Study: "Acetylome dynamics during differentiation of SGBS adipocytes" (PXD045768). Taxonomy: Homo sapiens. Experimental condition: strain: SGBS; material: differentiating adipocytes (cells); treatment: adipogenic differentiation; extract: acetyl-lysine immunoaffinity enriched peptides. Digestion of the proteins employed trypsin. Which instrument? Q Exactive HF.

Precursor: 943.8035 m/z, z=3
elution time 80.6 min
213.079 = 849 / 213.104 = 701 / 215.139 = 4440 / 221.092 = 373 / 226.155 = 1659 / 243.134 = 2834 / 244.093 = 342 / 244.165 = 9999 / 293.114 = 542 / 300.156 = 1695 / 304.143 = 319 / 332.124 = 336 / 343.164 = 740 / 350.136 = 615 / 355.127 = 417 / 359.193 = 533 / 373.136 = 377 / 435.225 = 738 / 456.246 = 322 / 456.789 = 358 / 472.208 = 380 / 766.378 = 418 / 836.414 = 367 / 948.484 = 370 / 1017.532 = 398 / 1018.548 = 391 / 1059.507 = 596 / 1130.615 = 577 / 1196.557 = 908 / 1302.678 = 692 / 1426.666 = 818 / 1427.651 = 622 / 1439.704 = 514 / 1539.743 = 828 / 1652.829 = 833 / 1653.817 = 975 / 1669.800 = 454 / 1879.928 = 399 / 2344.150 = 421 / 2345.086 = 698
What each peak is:
y2 244.165
y3 359.193
y9 1017.532
y10 1130.615
y12 1302.678
y13 1439.704
y15 1669.800
y17 2+ 948.484
b2 243.134
b3 300.156
y2-H2O 226.155
a2 215.139
int(GY) 221.092
int(DQ) 244.093
int(YE) 293.114
int(EGY-H2O) 332.124
int(EGY) 350.136
int(EDQ-H2O) 355.127
int(EDQ) 373.136
int(DQVL) 456.246
Top hit: IEGYEDQVLITEHGDLGNGK[Acetyl]FLDPK
Confidence: 90%
PTMs: acetylation on K20
Chemical formula: C126H193N31O43
Precursor mass error: +0.6 ppm
Matched intensity: 69%
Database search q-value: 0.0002
Protein: F-actin-capping protein subunit alpha-2 (CAPZA2, P47755)
Protein positions: 67-91
Taxon: Homo sapiens
Residues the ladder does not order: I1-E2, Y4-V8, T11-E12, G14-D15, G17-L22, P24-K25